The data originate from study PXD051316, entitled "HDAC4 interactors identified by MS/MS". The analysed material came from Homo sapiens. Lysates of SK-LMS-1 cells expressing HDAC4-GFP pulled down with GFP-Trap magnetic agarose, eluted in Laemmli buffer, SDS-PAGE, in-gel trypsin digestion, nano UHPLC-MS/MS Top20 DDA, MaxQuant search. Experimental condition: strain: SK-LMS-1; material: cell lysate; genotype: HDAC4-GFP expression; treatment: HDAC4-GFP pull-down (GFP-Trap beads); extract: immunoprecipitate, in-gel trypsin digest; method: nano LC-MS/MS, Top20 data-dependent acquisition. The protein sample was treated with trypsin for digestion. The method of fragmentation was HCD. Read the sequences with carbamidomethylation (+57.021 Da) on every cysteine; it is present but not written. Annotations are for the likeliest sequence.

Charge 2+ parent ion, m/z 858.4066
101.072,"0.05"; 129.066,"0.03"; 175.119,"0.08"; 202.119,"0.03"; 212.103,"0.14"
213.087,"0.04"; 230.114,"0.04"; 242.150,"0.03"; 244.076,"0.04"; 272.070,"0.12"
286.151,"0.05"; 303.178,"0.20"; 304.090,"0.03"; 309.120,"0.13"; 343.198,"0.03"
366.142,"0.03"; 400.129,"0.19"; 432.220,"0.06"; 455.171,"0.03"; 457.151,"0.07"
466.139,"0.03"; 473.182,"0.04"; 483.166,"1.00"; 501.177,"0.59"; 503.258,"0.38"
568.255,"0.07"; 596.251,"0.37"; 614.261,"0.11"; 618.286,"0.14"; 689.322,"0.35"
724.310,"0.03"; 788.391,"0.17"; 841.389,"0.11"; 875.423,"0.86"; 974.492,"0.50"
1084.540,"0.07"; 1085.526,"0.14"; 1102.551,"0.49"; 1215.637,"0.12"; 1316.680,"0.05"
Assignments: 175.119 = y1+ +R; 303.178 = y2+ +Q; 432.220 = y3+ +E; 503.258 = y4+ +A; 618.286 = y5+ +D; 689.322 = y6+ +A; 788.391 = y7+ +V; 875.423 = y8+ +S; 974.492 = y9+ +V; 1102.551 = y10+ +Q; 1215.637 = y11+ +L; 1316.680 = y12+ +T; 272.070 = b2+ +(-17.03)-QC; 400.129 = b3+ +Q; 501.177 = b4+ +T; 614.261 = b5+ +L; 841.389 = b7+ +QV; 286.151 = y2-NH3+; 1084.540 = y10-H2O+; 1085.526 = y10-NH3+; 483.166 = b4-H2O+; 596.251 = b5-H2O+; 724.310 = b6-H2O+; 244.076 = a2+; 473.182 = a4+; 202.119 = QT-CO internal; 212.103 = QT-H2O internal; 230.114 = QT internal; 242.150 = LQ internal; 343.198 = QTL internal; 101.072 = imm(Q)
Proposed peptide: (-17.03)-QCQTLQVSVADAEQR
Estimated probability: 0.99
Mods: cyclisation to pyroglutamate on the N-terminus | Chemical formula: C69H114N22O27S | Calculated mass: 1714.7944 Da | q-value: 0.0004 | From protein: Keratin, type II cytoskeletal 4 (KRT4, P19013) | Location: 375-389 | Precursor neutral mass: 1714.799 Da | Residues the ladder does not order: Q1-C2